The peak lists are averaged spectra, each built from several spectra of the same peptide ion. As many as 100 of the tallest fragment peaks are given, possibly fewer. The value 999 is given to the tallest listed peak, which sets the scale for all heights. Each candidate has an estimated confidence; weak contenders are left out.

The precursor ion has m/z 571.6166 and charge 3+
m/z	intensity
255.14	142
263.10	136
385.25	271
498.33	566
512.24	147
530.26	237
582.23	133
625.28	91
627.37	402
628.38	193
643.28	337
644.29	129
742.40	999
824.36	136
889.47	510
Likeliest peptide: EIWTMYFDELLPR [near certain, 99%]
Formula: C81H117N17O22S
Calculated monoisotopic mass: 1711.8280 Da
Intensity explained: 98%
Backbone bonds with an ion: 6 of 12
Order not shown by the fragments: E1-T4, M5-Y6, L11-R13
Identified fragments:
* 255.14 = y(2)-NH3
* 263.10 = int. FD
* 385.25 = y(3)
* 498.33 = y(4)
* 512.24 = b(4)-H2O
* 530.26 = b(4)
* 582.23 = int. WTMY
* 627.37 = y(5)
* 628.38 = y(5) M+1
* 643.28 = b(5)-H2O
* 644.29 = b(5)-H2O M+1
* 742.40 = y(6)
* 824.36 = b(6)
* 889.47 = y(7)

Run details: The biological source of the sample is Zea mays. Acquired with CID fragmentation.